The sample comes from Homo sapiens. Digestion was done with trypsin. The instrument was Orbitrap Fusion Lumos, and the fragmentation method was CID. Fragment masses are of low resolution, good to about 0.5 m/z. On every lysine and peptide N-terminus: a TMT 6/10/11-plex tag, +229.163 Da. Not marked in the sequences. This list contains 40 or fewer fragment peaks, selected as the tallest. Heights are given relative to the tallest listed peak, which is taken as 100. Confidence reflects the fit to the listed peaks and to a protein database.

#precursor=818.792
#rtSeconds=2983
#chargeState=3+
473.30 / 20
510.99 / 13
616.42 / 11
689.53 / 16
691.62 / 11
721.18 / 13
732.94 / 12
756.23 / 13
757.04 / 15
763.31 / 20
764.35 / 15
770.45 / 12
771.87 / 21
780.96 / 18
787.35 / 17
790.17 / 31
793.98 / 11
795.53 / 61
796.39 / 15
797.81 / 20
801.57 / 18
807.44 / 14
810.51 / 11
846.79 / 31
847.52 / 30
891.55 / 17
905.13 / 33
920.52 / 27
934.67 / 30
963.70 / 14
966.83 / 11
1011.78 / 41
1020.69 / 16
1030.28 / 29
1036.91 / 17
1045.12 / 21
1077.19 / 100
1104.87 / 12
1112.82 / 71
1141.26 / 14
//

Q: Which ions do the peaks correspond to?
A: y7 at 763.31 | y10 +SNI at 1077.19 | b4 at 721.18 | b6 +LA at 905.13 | b10^2 at 689.53 | b11^2 +S at 732.94 | b12^2 +N at 790.17 | b13^2 +I at 846.79 | b15^2 +FS at 963.70

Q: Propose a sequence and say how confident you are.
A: HLQLLADLEDSNIFSLIAGR
Confidence: 99%

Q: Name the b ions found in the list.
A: b4, b6, b10, b11, b12, b13 and b15.

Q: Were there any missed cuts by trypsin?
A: Count: 0.

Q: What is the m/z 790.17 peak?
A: That peak, m/z 790.17, is b12^2: the first 12 residues (HLQLLADLEDSN), charge 2+.

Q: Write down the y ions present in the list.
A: y7 and y10.